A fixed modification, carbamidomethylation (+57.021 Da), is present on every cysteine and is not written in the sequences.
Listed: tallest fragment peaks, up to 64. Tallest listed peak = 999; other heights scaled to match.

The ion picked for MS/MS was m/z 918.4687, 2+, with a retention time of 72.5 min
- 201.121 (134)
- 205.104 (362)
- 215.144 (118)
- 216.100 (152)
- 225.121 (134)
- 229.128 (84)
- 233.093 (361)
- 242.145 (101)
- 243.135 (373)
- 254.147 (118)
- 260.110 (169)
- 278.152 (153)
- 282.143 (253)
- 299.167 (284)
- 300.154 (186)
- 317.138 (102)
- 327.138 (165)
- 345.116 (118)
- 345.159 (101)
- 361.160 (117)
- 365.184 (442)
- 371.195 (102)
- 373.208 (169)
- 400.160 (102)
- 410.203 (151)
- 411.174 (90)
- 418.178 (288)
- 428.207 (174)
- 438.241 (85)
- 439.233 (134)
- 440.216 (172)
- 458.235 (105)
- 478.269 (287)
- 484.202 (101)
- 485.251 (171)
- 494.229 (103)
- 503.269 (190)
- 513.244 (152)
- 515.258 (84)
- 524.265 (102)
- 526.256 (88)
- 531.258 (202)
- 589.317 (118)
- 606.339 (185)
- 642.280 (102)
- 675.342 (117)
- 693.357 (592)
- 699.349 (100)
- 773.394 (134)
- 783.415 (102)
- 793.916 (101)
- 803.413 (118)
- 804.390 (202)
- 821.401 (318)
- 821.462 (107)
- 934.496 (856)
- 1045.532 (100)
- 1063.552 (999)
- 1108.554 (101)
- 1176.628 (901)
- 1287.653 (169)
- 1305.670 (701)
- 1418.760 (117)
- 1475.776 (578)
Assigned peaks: {"y2 +MK": 278.152, "y3 +S": 365.184, "y4 +L": 478.269, "y5 +Q": 606.339, "y6 +S": 693.357, "y8 +LQ": 934.496, "y9 +E": 1063.552, "y10 +I": 1176.628, "y11 +E": 1305.670, "y12 +L": 1418.760, "y13 +G": 1475.776, "b2 +TM": 233.093, "b3 +Q": 361.160, "b4 +G": 418.178, "b5 +L": 531.258, "b7 +EI": 773.394, "y6-H2O": 675.342, "y7-H2O": 803.413, "y7-NH3": 804.390, "y9-H2O": 1045.532, "y11-H2O": 1287.653, "y14-NH3++": 793.916, "b4-H2O": 400.160, "b5-H2O": 513.244, "b6-H2O": 642.280, "a2": 205.104, "internal LS": 201.121, "internal QS": 216.100, "internal LE": 243.135, "internal GLE-H2O": 282.143, "internal GLE": 300.154, "internal ELQ": 371.195}
What it could be:
- TMQGLEIELQSQLSMK, probability 99%
Mods: none
Intensity explained: 69%
Cleavages seen: 12 of 15
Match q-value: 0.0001
Measured neutral mass: 1834.923 Da

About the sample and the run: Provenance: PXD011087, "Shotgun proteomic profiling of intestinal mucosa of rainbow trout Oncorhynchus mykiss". The sample derives from Oncorhynchus mykiss. Rainbow trout were bath-exposed to Yersinia ruckeri biotype 1 (CSF007-82) or biotype 2 (A7959-11), or mock-exposed to sterile broth, and the posterior intestinal mucosa was sampled to profile proteome changes. Pools of three fish form three biological replicates per group; these runs are the information-dependent acquisition runs at 3 days post exposure. Conditions of this sample: material: posterior intestinal mucosa; treatment: mock exposure (sterile tryptic soya broth); time: 3 days post exposure; extract: FASP tryptic digest. Protein cleavage by trypsin. Spectra were acquired on TripleTOF 5600.